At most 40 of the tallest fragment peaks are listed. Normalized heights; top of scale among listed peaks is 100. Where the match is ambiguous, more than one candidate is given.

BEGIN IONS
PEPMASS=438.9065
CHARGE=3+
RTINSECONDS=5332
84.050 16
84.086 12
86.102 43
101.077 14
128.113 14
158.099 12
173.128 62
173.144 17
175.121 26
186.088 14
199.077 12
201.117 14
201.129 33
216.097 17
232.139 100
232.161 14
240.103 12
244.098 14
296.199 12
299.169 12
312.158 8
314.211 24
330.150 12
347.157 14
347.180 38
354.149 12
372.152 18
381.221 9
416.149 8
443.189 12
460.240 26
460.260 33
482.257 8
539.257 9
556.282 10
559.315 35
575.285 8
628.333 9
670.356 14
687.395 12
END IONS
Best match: TVLANEQVIDGR 99%
Modified residues: none
Formula: C55H95N17O20
Monoisotopic mass: 1313.6939 Da
Mass error: +2.8 ppm
Intensity explained: 50%
Cleavages seen: 6 of 11
Source protein: Leucine--tRNA ligase (leuS, P56457)
Position in protein: 160-171
Fragment assignments:
| m/z | ion |
|---|---|
| 173.128 | a2 |
| 175.121 | y1 |
| 186.088 | internal-AN |
| 232.139 | y2 |
| 296.199 | b3-H2O |
| 314.211 | b3 |
| 330.150 | y3-NH3 |
| 372.152 | internal-NEQ |
| 443.189 | internal-ANEQ |
| 460.260 | y4 |
| 482.257 | b5-NH3 |
| 559.315 | y5 |
| 628.333 | b6 |
| 670.356 | y6-NH3 |
| 687.395 | y6 |

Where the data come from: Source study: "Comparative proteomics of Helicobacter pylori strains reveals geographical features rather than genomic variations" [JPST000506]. Proteins were subjected to digestion with trypsin.